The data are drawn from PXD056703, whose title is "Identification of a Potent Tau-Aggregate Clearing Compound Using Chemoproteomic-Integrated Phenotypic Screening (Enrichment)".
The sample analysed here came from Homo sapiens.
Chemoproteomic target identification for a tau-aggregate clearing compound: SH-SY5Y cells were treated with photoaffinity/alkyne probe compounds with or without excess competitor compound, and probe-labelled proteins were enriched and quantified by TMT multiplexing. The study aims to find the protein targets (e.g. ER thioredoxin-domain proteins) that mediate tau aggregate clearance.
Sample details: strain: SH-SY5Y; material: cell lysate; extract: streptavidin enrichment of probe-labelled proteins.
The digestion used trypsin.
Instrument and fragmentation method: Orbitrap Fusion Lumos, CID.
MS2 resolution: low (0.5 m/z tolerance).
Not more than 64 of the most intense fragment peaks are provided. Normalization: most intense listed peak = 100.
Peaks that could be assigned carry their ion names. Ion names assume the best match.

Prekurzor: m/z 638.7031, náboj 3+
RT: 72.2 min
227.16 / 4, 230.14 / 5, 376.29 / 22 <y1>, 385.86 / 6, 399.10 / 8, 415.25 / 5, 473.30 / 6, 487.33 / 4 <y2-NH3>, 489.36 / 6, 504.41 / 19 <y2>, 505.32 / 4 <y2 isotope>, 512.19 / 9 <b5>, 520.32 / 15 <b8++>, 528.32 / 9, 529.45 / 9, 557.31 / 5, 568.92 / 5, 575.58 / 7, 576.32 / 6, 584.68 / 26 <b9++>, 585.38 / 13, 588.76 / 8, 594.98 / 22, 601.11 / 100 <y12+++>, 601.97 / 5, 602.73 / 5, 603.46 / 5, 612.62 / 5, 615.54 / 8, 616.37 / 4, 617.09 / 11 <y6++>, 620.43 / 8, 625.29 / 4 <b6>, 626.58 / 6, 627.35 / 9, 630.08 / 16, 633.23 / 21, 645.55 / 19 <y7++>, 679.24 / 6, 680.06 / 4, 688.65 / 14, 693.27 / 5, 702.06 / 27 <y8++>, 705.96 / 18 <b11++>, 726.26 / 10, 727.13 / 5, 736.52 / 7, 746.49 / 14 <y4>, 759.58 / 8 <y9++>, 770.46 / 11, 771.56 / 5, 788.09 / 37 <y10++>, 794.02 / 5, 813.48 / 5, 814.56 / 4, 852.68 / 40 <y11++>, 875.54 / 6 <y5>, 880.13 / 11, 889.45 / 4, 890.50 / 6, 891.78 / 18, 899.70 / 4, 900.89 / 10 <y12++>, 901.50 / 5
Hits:
1. LPEGDLGK[+229.1629]EIEQK[+229.1629] [99%]
Modified residues: a TMT 6/10/11-plex tag on K8 and a TMT 6/10/11-plex tag on K13; Monoisotopic mass: 1913.0875 Da; Mass error: -0.0 ppm; Bond coverage: 11 of 12; Residues the ladder does not order: I10-E11